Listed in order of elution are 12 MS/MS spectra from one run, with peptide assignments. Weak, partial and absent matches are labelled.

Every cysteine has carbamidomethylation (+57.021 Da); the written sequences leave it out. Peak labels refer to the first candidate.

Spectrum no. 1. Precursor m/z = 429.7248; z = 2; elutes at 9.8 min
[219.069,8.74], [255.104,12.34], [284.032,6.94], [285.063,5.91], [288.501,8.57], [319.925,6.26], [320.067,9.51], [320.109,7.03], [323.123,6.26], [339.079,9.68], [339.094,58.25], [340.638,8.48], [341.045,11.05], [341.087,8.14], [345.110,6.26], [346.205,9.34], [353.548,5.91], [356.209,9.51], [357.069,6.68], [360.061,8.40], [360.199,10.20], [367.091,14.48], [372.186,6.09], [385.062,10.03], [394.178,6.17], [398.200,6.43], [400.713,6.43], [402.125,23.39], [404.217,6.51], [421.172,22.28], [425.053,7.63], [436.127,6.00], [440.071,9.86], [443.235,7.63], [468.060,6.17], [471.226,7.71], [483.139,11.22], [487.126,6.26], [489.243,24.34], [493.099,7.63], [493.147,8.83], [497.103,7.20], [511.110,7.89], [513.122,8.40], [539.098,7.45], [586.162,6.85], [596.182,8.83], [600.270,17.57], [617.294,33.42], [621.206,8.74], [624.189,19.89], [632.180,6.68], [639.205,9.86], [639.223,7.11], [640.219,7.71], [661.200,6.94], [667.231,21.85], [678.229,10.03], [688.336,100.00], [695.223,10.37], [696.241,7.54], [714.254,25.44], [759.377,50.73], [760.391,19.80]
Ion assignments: 360.199 -> y3, 489.243 -> y4, 617.294 -> y5, 688.336 -> y6, 759.377 -> y7, 471.226 -> y4-H2O, 600.270 -> y5-NH3
Best candidate: VAAQENAR
Reliability: 0.99
Competing matches: none
Bonds covered: 5 of 7 | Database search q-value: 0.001 | Source protein: Energy-dependent translational throttle protein EttA (ettA, A0A0H3CA59) | Residues: 296-303 | Observed mass: 857.435 Da | Cleavage: one end was not made by the enzyme

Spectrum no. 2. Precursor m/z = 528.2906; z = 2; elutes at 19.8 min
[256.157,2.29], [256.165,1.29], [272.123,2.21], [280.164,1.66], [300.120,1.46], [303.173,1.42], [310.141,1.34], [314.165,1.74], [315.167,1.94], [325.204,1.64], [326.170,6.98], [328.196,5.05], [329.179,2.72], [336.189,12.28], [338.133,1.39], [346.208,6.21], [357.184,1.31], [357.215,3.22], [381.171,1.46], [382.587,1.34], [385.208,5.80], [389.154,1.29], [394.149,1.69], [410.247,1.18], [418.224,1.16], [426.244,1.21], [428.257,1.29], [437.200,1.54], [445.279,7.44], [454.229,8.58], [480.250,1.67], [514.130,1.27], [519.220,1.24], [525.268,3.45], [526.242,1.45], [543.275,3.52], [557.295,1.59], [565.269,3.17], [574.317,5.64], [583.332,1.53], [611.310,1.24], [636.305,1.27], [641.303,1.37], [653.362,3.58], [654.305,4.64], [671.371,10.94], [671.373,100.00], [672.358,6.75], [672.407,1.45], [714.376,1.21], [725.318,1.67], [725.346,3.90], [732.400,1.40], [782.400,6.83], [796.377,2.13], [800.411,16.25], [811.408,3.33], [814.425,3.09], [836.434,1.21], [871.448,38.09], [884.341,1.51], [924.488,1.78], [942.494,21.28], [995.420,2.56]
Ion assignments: 346.208 -> y3, 445.279 -> y4, 574.317 -> y5, 671.373 -> y6, 336.189 -> y6++, 800.411 -> y7, 871.448 -> y8, 942.494 -> y9, 256.165 -> b3, 385.208 -> b4, 611.310 -> b6, 328.196 -> y3-H2O, 329.179 -> y3-NH3, 428.257 -> y4-NH3, 557.295 -> y5-NH3, 653.362 -> y6-H2O, 782.400 -> y7-H2O, 924.488 -> y9-H2O, 357.215 -> a4, 272.123 -> int AAE, 326.170 -> int PEV, 454.229 -> int PEVQ, 525.268 -> int PEVQA
Best candidate: IAAEPEVQAK
Reliability: 0.99
Competing matches: none
Bonds covered: 7 of 9 | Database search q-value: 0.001 | Source protein: 3-methylmercaptopropionyl-CoA ligase (CCNA_00970, A0A0H3C895) | Residues: 627-636 | Observed mass: 1054.567 Da | Cleavage: one end was not made by the enzyme

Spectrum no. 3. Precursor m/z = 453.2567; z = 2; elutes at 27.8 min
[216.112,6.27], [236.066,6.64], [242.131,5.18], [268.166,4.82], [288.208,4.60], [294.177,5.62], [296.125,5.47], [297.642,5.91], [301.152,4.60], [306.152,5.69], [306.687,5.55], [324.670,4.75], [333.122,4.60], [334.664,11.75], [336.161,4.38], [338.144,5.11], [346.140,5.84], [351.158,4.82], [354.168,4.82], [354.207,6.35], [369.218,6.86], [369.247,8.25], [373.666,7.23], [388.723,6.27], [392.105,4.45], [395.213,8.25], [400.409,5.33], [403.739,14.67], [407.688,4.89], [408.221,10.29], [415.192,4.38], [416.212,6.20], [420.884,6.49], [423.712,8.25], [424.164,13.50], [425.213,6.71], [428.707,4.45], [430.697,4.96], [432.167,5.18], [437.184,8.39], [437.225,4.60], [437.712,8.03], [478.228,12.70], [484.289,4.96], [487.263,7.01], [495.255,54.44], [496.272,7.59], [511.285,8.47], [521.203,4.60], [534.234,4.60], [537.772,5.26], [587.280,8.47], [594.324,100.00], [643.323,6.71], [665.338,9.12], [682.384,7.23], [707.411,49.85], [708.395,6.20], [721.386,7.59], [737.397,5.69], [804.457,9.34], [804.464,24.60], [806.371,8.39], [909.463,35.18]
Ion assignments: 294.177 -> y2, 408.221 -> y3, 495.255 -> y4, 594.324 -> y5, 707.411 -> y6, 354.207 -> y6++, 804.464 -> y7, 478.228 -> y4-NH3, 301.152 -> int VSN, 511.285 -> int PIVSN
Best candidate: TPIVSNFK
Reliability: 0.99
Competing matches: none
Bonds covered: 6 of 7 | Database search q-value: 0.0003 | Source protein: DNA-directed RNA polymerase subunit beta' (rpoC, Q9AAU1) | Residues: 753-760 | Observed mass: 904.499 Da | Cleavage: one end was not made by the enzyme

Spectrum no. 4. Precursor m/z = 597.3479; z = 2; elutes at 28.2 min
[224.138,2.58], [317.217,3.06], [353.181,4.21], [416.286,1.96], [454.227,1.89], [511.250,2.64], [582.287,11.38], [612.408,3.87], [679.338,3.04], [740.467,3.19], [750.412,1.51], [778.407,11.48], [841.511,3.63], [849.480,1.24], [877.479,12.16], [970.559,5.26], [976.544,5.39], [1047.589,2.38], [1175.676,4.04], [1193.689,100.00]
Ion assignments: 317.217 -> y3, 416.286 -> y4, 612.408 -> y6, 740.467 -> y8, 841.511 -> y9, 353.181 -> b3, 454.227 -> b4, 511.250 -> b5, 582.287 -> b6, 679.338 -> b7, 778.407 -> b8, 877.479 -> b9, 976.544 -> b10, 1047.589 -> b11, 224.138 -> b2-H2O, 750.412 -> a8, 849.480 -> a9, 1193.689 -> precursor
Best candidate: QLE(-18.01)TGAPVVVAK
Reliability: 0.35
Competing matches: none
Observed mass: 1192.681 Da

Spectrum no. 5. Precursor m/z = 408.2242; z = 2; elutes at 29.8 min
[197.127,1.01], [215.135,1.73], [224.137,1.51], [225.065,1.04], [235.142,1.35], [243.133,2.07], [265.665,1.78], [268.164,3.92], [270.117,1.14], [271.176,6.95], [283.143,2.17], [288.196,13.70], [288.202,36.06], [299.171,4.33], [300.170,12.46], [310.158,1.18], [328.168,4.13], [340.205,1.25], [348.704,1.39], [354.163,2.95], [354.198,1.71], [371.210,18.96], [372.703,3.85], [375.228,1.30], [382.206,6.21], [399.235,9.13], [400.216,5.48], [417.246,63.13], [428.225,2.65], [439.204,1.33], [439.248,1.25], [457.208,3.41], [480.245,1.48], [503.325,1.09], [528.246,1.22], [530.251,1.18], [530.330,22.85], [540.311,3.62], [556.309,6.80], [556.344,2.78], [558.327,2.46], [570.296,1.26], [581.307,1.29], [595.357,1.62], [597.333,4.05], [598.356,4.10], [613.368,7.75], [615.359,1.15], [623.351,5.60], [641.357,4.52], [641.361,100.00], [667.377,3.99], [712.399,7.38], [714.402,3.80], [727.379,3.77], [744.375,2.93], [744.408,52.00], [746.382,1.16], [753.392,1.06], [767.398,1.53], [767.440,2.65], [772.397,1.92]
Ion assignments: 288.202 -> y2, 417.246 -> y3, 530.330 -> y4, 265.665 -> y4++, 613.368 -> y5, 744.408 -> y6, 372.703 -> y6++, 528.246 -> b5, 271.176 -> y2-NH3, 399.235 -> y3-H2O, 400.216 -> y3-NH3, 595.357 -> y5-H2O, 727.379 -> y6-NH3, 197.127 -> int T(-18.01)I, 243.133 -> int IE, 310.158 -> int MT(-18.01)I-H2O, 328.168 -> int MT(-18.01)I, 457.208 -> int MT(-18.01)IE
Best candidate: AMT(-18.01)IEIR
Reliability: 0.90
Competing matches: none
Bonds covered: 5 of 6 | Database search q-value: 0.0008 | Source protein: Succinate dehydrogenase flavoprotein subunit (CCNA_03642, A0A0H3CCQ9) | Residues: 294-300 | Observed mass: 814.434 Da

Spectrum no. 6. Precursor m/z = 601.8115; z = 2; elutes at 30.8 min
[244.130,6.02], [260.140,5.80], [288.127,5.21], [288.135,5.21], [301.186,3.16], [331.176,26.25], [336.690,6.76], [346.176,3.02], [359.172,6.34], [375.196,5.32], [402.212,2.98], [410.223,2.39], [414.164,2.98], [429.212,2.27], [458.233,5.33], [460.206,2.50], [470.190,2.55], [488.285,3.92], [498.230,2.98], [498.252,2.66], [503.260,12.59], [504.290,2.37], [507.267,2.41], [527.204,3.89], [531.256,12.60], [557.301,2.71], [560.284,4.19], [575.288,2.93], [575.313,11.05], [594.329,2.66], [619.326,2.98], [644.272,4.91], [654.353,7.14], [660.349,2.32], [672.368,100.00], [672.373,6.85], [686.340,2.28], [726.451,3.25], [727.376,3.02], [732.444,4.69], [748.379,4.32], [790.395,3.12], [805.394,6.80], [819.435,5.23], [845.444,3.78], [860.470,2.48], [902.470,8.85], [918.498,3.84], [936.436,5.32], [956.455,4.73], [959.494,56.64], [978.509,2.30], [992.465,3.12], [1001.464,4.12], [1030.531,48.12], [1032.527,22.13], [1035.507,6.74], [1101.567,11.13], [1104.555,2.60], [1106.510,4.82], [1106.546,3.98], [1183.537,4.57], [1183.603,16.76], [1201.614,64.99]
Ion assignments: 375.196 -> y3, 488.285 -> y4, 575.313 -> y5, 672.368 -> y6, 336.690 -> y6++, 819.435 -> y7, 410.223 -> y7++, 902.470 -> y8, 959.494 -> y9, 1030.531 -> y10, 1101.567 -> y11, 244.130 -> b3, 531.256 -> b6, 557.301 -> y5-H2O, 654.353 -> y6-H2O, 503.260 -> a6, 288.135 -> int GT(-18.01)F, 359.172 -> int AGT(-18.01)F, 498.252 -> int PSIAE
Best candidate: TAAGT(-18.01)FPSIAER
Reliability: 0.90
Competing matches: none
Bonds covered: 9 of 11 | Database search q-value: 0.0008 | Source protein: OAR protein (CCNA_00974, A0A0H3C6X0) | Residues: 461-472 | Observed mass: 1201.608 Da

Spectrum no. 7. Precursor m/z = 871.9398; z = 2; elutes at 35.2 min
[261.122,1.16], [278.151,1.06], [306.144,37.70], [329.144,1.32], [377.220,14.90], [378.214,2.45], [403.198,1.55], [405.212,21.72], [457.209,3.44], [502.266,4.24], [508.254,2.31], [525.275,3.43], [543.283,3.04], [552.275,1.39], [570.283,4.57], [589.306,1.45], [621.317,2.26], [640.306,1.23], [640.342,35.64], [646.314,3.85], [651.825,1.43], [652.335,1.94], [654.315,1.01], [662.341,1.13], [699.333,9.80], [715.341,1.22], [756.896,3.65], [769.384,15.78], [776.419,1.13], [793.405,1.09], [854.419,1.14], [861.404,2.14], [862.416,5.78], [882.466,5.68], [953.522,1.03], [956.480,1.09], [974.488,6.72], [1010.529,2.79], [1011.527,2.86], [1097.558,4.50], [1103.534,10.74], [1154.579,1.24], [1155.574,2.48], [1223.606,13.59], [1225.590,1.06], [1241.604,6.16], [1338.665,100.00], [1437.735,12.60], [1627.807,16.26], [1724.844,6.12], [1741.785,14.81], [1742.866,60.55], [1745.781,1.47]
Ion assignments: 543.283 -> y5, 640.342 -> y6, 769.384 -> y7, 882.466 -> y8, 953.522 -> y9, 1010.529 -> y10, 1097.558 -> y11, 1154.579 -> y12, 1241.604 -> y13, 621.317 -> y13++, 1338.665 -> y14, 1437.735 -> y15, 306.144 -> b3, 405.212 -> b4, 502.266 -> b5, 589.306 -> b6, 646.314 -> b7, 861.404 -> b10, 974.488 -> b11, 1103.534 -> b12, 756.896 -> b16++, 1627.807 -> b17, 525.275 -> y5-H2O, 1223.606 -> y13-H2O, 715.341 -> b8-H2O, 956.480 -> b11-H2O, 278.151 -> a3, 377.220 -> a4, 1742.866 -> precursor, 329.144 -> int PSGS, 1011.527 -> y10 iso1
Best candidate: TGFVPSGSGAIEPGRVDP
Reliability: 0.99
Competing matches: none
Bonds covered: 13 of 17 | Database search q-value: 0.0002 | Source protein: TonB-dependent receptor (CCNA_02910, A0A0H3CBS1) | Residues: 241-258 | Observed mass: 1741.865 Da | Cleavage: one end was not made by the enzyme

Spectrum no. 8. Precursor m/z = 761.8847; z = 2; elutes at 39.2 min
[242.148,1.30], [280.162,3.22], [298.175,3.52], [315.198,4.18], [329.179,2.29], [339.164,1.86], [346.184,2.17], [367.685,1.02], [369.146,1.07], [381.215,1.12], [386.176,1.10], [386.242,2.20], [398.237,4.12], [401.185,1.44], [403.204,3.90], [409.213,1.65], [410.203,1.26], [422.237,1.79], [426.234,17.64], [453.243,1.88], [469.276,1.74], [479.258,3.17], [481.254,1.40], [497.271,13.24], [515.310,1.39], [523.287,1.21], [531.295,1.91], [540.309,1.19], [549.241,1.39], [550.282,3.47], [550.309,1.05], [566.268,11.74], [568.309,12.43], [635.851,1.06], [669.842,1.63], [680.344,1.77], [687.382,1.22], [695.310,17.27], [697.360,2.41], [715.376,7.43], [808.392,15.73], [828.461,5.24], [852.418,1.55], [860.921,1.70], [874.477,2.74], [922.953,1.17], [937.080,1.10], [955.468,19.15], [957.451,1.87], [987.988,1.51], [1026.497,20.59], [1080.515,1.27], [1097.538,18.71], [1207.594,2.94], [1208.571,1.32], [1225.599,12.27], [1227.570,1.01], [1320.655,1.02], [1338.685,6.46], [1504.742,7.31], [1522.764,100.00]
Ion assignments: 346.184 -> y3, 403.204 -> y4, 566.268 -> y5, 695.310 -> y6, 808.392 -> y7, 955.468 -> y8, 1026.497 -> y9, 1097.538 -> y10, 1225.599 -> y11, 1338.685 -> y12, 669.842 -> y12++, 298.175 -> b3, 426.234 -> b4, 497.271 -> b5, 568.309 -> b6, 715.376 -> b7, 828.461 -> b8, 386.176 -> y4-NH3, 549.241 -> y5-NH3, 1080.515 -> y10-NH3, 1207.594 -> y11-H2O, 1208.571 -> y11-NH3, 1320.655 -> y12-H2O, 280.162 -> b3-H2O, 479.258 -> b5-H2O, 697.360 -> b7-H2O, 398.237 -> a4, 469.276 -> a5, 540.309 -> a6, 687.382 -> a7, 1522.764 -> precursor, 242.148 -> int LQ, 329.179 -> int SLQ
Best candidate: PSLQAAFIEYGGNR
Reliability: 0.99
Competing matches: none
Bonds covered: 10 of 13 | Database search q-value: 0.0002 | Source protein: Ribonuclease E (rne, A0A0H3CAR6) | Residues: 52-65 | Observed mass: 1521.755 Da | Cleavage: one end was not made by the enzyme

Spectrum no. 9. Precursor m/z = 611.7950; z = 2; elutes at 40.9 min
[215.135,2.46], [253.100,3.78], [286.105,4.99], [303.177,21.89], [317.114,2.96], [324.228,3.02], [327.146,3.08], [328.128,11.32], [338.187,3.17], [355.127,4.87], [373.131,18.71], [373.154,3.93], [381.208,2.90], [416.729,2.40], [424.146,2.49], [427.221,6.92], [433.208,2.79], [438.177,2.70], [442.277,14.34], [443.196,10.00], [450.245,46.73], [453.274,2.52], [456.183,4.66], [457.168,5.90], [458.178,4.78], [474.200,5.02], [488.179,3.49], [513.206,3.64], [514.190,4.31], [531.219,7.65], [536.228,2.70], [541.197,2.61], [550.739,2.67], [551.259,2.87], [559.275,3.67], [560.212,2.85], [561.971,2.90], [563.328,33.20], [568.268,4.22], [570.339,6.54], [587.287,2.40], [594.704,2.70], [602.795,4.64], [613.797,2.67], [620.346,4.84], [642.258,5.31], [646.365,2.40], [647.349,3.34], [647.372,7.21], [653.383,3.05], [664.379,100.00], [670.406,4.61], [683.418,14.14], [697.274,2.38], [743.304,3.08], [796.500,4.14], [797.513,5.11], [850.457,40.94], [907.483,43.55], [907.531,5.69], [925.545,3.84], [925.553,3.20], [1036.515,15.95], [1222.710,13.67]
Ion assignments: 303.177 -> y3, 450.245 -> y4, 563.328 -> y5, 664.379 -> y6, 850.457 -> y7, 907.483 -> y8, 1036.515 -> y9, 373.131 -> b4, 646.365 -> y6-H2O, 647.349 -> y6-NH3, 416.729 -> y7-H2O++, 355.127 -> b4-H2O, 541.197 -> b5-H2O, 642.258 -> b6-H2O, 602.795 -> precursor-H2O++, 474.200 -> int EGWT
Best candidate: DAEGWTLFGAR
Reliability: 0.99
Competing matches: none
Bonds covered: 7 of 10 | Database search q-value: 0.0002 | Source protein: Myo-inositol catabolism protein IolE (iolE, A0A0H3C7Q5) | Residues: 125-135 | Observed mass: 1221.575 Da | Cleavage: one end was not made by the enzyme

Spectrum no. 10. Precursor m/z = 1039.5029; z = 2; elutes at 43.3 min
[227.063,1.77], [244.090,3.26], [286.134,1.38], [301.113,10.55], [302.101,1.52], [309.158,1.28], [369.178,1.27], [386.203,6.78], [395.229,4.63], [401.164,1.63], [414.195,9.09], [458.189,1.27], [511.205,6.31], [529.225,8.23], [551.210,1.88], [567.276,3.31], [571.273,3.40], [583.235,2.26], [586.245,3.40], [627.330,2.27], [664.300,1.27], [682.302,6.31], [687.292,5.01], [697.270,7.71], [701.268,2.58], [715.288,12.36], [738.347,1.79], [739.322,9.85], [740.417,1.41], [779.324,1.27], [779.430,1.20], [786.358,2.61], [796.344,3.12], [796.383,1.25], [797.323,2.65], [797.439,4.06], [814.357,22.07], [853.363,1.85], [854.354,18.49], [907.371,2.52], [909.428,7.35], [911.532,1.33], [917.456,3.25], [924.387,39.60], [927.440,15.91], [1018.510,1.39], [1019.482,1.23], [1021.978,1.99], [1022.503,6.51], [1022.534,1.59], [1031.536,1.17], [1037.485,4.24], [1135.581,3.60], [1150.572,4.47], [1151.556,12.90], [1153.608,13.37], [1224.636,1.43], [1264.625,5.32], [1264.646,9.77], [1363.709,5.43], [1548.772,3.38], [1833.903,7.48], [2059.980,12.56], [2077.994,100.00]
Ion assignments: 395.229 -> y3, 567.276 -> y5, 682.302 -> y6, 739.322 -> y7, 854.354 -> y8, 1151.556 -> y11, 1264.646 -> y12, 1363.709 -> y13, 244.090 -> b2, 301.113 -> b3, 414.195 -> b4, 529.225 -> b5, 586.245 -> b6, 715.288 -> b7, 814.357 -> b8, 927.440 -> b9, 1153.608 -> b11, 1224.636 -> b12, 664.300 -> y6-H2O, 907.371 -> y9-H2O, 227.063 -> b2-NH3, 697.270 -> b7-H2O, 796.344 -> b8-H2O, 797.323 -> b8-NH3, 909.428 -> b9-H2O, 1022.503 -> b10-H2O, 1135.581 -> b11-H2O, 386.203 -> a4, 687.292 -> a7, 786.358 -> a8, 2077.994 -> precursor, 401.164 -> int DGEV
Best candidate: DQGIDGEVLLIADGN(+0.98)GDFTK
Reliability: 0.99
Competing matches: none
Bonds covered: 14 of 19 | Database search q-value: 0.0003 | Source protein: Glutathione-dependent peroxiredoxin (CCNA_03505, A0A0H3CD91) | Residues: 89-108 | Observed mass: 2076.991 Da

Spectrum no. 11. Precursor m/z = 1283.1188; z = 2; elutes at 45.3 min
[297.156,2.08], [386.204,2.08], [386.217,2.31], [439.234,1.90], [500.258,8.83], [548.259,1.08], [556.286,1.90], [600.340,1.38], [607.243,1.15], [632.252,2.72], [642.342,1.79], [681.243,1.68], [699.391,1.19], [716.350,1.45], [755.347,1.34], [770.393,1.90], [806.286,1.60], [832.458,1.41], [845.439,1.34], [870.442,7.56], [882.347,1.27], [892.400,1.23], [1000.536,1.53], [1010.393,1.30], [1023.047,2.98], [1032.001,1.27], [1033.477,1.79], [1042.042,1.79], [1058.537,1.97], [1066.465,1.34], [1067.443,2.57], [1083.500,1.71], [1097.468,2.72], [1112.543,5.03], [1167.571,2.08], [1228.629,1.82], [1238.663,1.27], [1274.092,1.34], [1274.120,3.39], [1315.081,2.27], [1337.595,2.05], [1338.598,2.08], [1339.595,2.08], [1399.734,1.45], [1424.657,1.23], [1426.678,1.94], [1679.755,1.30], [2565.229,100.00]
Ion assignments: 386.217 -> y4, 500.258 -> y5, 870.442 -> y9, 1228.629 -> y13, 806.286 -> b8, 1066.465 -> b10, 1337.595 -> b13, 1424.657 -> b14, 1274.120 -> precursor-H2O++, 2565.229 -> precursor, 1338.598 -> b13 iso1, 1339.595 -> b13 iso2
Best candidate: AGQSSMDEFLTGLSGTLN(+0.98)GVVNGPGR
Reliability: 0.40
Competing matches: none
Observed mass: 2564.223 Da

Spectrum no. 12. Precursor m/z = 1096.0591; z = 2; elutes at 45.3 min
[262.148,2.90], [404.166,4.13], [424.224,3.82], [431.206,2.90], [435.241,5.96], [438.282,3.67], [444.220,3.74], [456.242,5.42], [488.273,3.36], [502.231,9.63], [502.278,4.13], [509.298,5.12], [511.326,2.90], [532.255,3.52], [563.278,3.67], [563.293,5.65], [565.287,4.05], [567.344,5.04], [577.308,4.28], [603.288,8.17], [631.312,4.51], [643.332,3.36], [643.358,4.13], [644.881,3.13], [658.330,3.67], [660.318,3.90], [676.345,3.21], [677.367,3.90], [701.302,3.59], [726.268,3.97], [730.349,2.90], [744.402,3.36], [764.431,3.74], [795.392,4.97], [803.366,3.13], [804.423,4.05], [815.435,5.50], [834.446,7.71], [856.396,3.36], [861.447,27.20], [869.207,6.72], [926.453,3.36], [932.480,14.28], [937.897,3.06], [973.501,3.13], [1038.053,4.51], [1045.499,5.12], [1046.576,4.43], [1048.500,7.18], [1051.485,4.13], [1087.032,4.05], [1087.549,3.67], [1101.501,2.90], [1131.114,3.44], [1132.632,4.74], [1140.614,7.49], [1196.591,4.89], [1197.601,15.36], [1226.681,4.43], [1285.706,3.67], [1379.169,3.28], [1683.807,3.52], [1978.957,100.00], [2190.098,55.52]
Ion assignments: 262.148 -> y2, 563.278 -> y5, 804.423 -> y7, 861.447 -> y8, 932.480 -> y9, 631.312 -> y12++, 1978.957 -> y18, 643.358 -> b5, 744.402 -> b6, 815.435 -> b7, 1045.499 -> b9, 565.287 -> y11-NH3++, 1087.032 -> precursor-H2O++, 1087.549 -> precursor-NH3++, 431.206 -> int PFW, 532.255 -> int PFWT, 603.288 -> int PFWTA
Best candidate: VIPFWTADDTLAGQIETASR
Reliability: 0.99
Competing matches: none
Bonds covered: 11 of 19 | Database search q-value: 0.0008 | Source protein: Leucyl aminopeptidase (CCNA_03032, A0A0H3CDR6) | Residues: 354-373 | Observed mass: 2190.104 Da | Cleavage: one end was not made by the enzyme

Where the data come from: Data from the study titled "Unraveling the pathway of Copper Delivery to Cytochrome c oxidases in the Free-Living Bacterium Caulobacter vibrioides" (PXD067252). Species of origin: Caulobacter vibrioides NA1000. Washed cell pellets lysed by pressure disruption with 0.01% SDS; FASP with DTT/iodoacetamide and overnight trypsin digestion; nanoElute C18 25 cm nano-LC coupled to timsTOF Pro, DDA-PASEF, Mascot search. Recorded for this sample: strain: NA1000; material: whole cells. Proteins were cut into peptides with trypsin. The instrument in this experiment was timsTOF Pro.